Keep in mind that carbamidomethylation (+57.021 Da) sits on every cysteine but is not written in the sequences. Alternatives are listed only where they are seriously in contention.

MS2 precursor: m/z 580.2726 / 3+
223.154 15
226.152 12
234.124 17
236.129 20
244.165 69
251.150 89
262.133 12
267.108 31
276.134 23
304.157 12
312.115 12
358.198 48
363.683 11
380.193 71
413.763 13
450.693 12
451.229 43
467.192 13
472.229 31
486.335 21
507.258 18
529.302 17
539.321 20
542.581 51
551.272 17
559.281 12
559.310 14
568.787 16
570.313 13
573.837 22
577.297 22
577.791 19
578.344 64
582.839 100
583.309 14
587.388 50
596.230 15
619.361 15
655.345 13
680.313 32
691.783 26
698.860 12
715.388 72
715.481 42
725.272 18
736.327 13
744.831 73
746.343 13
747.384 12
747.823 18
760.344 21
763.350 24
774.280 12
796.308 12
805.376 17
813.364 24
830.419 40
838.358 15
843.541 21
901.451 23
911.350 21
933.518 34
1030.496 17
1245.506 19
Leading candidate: IHEAEEEADWREPK
Reliability: 99%
Alternative assignments: -
Formula: C75H111N21O27 | Theoretical neutral mass: 1737.7958 Da | Precursor error: +0.1 ppm | Matched intensity: 43% | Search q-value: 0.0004 | Neutral mass: 1737.796 Da
Peak labels:
223.15: a2
244.17: y2
251.15: b2
358.20: y5^2
380.19: b3
451.23: b4
467.19: int(HEAE)
472.23: int(WRE)
542.58: y13^3
680.31: y11^2
715.39: y5
736.33: y12-NH3^2
744.83: y12^2
813.36: y13^2
830.42: y6
838.36: b7
901.45: y7
1030.50: y8

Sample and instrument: Biological source: Arabidopsis thaliana. The sample: extract: IgG bead affinity purification, in-gel tryptic digest. Peptides were produced with trypsin as the protease. Acquisition was done on maXis.